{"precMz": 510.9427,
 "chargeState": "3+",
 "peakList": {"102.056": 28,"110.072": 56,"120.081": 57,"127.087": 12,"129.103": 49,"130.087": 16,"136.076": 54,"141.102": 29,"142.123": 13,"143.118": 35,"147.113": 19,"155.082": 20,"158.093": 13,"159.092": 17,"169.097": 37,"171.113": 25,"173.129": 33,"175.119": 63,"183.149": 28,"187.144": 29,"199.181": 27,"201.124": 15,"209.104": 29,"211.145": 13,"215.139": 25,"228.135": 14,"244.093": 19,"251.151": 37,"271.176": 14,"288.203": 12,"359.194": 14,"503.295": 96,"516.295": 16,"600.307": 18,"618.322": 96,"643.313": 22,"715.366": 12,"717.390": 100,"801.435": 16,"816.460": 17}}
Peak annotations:
102.056: immonium E
143.118: int. GL-CO
158.093: y1-NH3
171.113: int. GL
175.119: y1
187.144: a2
215.139: b2
228.135: int. LN
244.093: int. NE
271.176: y2-NH3
288.203: y2
359.194: b4
503.295: y4
600.307: y5-H2O
618.322: y5
715.366: b7
717.390: y6
816.460: y7
Candidate: LTSGLNEVVDTNLR
Estimated confidence: confident
Mods: none
Molecular formula: C64H111N19O24
Mass error: +0.9 ppm
Intensity explained: 51%
Organism: Neurospora crassa
Observed mass: 1529.806 Da
Order not fixed by the main ion series: L1-T2, S3-G4, L5-E7, T11-N12

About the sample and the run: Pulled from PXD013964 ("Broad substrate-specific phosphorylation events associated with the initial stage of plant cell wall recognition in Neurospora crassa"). Sample origin: Neurospora crassa. Recorded for this sample: strain: FGSC 2489; genotype: wild type; medium: Vogel's salts, pre-grown on 2% sucrose; treatment: D-galacturonic acid + L-rhamnose; dose: 1 mM each; time: 2 minute. The peptides come from proteins digested with trypsin. Source instrument: Q Exactive.